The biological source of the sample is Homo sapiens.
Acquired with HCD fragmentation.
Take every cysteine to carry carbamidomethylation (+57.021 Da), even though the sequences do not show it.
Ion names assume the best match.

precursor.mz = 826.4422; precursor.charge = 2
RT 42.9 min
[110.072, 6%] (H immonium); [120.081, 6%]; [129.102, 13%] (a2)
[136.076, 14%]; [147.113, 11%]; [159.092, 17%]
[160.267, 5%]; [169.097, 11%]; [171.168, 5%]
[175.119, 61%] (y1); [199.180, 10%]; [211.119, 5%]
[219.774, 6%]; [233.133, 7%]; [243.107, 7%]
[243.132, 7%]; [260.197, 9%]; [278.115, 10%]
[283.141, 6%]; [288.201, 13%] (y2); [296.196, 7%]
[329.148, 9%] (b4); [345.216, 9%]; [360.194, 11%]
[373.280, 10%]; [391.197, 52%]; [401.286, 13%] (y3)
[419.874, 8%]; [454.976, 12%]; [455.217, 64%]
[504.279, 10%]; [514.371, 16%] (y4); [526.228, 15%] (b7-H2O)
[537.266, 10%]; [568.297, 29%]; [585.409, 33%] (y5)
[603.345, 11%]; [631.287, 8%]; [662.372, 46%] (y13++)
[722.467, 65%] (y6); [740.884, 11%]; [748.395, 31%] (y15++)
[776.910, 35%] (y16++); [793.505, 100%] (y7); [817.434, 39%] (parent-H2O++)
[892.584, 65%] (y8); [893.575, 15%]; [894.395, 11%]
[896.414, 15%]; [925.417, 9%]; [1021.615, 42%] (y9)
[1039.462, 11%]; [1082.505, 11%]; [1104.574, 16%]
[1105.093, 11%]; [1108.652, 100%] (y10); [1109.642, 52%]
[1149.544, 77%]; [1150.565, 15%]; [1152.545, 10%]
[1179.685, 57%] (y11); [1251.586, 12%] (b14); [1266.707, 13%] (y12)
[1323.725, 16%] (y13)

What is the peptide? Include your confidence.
{"VGGDGSASEVAHALLLR": "near certain, 99%"}

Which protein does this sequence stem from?
Ceramide kinase-like protein (CERKL, Q49MI3), residues 256 to 272.

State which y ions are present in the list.
y1, y2, y3, y4, y5, y6, y7, y8, y9, y10, y11, y12, y13, y15 and y16.